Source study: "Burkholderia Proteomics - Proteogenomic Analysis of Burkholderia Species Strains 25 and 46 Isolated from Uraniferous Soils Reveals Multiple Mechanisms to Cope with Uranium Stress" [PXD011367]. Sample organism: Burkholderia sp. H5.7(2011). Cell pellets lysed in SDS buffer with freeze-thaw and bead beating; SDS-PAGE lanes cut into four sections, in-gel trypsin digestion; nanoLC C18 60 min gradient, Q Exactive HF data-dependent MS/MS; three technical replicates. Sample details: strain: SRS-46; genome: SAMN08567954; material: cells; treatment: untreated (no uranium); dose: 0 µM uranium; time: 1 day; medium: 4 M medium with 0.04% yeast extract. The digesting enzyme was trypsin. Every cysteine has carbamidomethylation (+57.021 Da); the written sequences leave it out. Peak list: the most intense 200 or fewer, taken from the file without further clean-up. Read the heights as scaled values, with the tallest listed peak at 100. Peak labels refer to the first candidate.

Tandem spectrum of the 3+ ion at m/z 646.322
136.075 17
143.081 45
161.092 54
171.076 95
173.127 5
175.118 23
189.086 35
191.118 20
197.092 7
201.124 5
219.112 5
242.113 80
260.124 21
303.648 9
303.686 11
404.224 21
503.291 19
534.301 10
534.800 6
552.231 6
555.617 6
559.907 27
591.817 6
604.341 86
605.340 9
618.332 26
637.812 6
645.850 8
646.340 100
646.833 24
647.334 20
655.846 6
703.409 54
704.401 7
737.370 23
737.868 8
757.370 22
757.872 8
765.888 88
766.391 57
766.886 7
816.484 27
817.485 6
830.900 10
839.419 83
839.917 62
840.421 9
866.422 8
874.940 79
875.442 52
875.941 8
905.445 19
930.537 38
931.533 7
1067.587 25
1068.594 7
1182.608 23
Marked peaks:
imm Y	136.075
a2	161.092
b2-H2O	171.076
internal VT-CO	173.127
y1	175.118
b2	189.086
internal AF-CO	191.118
internal VT	201.124
internal AF	219.112
b3-H2O	242.113
b3	260.124
y3	404.224
y4	503.291
y9 2+	534.301
y9 2+ isotope	534.800
b10-H2O 2+	552.231
y10 2+	591.817
y5	604.341
y5 isotope	605.340
y11 2+	655.846
y6	703.409
y12 2+	737.370
y12 2+ isotope	737.868
y13-NH3 2+	757.370
y13-NH3 2+ isotope	757.872
y13 2+	765.888
y13 2+ isotope	766.391
y7	816.484
y7 isotope	817.485
y14-NH3 2+	830.900
y14 2+	839.419
y14 2+ isotope	839.917
y14 2+ 2nd isotope	840.421
y15-NH3 2+	866.422
y15 2+	874.940
y15 2+ isotope	875.442
y15 2+ 2nd isotope	875.941
y8	930.537
y8 isotope	931.533
y9	1067.587
y9 isotope	1068.594
y10	1182.608
Proposed sequence: STAFGYQDHNLVTVTQR
Posterior probability: 0.99
Lower-ranked matches: nothing close
PTMs: none
Calculated monoisotopic mass: 1935.9439 Da
Intensity explained: 79%